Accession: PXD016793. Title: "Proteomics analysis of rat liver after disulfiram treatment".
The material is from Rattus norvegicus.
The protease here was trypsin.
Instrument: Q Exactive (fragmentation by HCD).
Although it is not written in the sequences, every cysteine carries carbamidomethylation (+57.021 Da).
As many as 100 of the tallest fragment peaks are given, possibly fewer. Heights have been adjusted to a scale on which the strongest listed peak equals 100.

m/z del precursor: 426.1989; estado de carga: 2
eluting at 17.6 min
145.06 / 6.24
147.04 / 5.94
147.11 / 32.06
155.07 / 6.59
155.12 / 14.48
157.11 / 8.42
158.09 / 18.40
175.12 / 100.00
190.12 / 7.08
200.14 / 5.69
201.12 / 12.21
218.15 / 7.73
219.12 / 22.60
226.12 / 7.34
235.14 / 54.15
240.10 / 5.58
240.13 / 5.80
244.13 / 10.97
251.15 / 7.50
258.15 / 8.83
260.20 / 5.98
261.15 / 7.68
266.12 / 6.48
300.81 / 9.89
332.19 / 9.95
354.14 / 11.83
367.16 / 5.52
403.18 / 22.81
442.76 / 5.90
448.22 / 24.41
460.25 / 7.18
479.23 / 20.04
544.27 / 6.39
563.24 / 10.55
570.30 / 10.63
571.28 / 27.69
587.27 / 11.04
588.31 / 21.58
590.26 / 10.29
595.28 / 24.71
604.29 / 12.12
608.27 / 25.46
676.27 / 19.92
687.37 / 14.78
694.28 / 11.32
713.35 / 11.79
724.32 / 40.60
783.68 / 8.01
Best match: SGVEAM(ox)NK - very likely; or RMDASDR with an M+1 precursor - long shot
The fragments do not clearly separate these candidates.
Modifications: oxidation on M6; Molecular formula: C33H58N10O14S; Calculated mass: 850.3855 Da; Precursor error: -2.6 ppm; Share of listed intensity explained: 17%; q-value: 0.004; Protein match: 2,4-dienoyl-CoA reductase [(3E)-enoyl-CoA-producing], mitochondrial (Decr1, Q64591); Location: 215-222
Fragment annotation for the first candidate:
b2 145.06
y1 147.11
b3-H2O 226.12
b3 244.13
y2 261.15
y4 479.23
y5-CH4SO 544.27
y5-H2O 590.26
y5 608.27